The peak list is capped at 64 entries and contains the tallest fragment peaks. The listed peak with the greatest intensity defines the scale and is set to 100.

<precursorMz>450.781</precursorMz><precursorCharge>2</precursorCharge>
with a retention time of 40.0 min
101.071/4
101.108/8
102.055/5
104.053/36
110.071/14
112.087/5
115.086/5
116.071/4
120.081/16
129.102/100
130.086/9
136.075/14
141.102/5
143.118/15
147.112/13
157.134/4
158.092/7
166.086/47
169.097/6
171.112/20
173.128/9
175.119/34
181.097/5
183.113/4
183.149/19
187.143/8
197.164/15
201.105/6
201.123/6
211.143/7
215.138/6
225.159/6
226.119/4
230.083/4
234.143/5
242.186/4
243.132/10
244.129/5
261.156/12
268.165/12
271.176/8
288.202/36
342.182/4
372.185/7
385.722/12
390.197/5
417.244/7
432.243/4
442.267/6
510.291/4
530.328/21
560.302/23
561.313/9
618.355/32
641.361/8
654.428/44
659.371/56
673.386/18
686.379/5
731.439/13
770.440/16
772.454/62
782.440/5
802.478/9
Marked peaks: y6 (772.454), y5 (659.371), y2 (288.202), y1 (175.119), y4 (530.328), y5-H2O (641.361), y2-NH3 (271.176), a1 (101.108), y1-NH3 (158.092), y3 (417.244), precursor-NH3^2+ (442.267), b2-NH3 (225.159), b4-NH3^2+ (234.143), imm. R-NH3 (112.087), imm. E (102.055), b2 (242.186)
ID: KLEIELR - 0.65; or KLELEIR - 0.25

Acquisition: The sample originates from Drosophila melanogaster. Proteins were cut into peptides with trypsin. Fragment spectra were generated by HCD and measured on Q Exactive.